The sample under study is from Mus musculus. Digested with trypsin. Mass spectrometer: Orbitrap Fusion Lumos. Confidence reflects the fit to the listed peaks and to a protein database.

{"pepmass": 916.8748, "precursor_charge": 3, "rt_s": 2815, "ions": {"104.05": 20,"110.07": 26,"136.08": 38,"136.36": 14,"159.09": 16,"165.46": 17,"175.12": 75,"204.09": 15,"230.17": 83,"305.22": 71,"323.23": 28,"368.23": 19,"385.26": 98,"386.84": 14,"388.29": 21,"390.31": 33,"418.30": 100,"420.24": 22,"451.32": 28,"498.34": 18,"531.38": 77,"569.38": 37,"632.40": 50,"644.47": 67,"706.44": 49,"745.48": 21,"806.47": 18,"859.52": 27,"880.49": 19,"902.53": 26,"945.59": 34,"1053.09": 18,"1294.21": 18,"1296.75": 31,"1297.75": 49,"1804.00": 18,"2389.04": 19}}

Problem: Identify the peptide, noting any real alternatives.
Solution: (tmtpro)-LIIWDSYTTNK(tmtpro)VHAIPLR 99%

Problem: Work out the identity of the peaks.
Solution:
418.30  b1
385.26  y3
531.38  b2
175.12  y1
305.22  cleaved tag
644.47  b3
706.44  y6
136.08  imm(Y)
569.38  y5
945.59  b5
390.31  a1
902.53  y13++
110.07  imm(H)
368.23  y3-NH3
1053.09  y15++
498.34  y4
159.09  imm(W)

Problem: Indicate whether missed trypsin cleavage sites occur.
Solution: Cleavage did not occur after K11; the total is 1.

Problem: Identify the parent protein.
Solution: Guanine nucleotide-binding protein G(I)/G(S)/G(T) subunit beta-2 (Gnb2, P62880), residues 79 to 96; the same sequence is also encoded elsewhere (other genes: 1).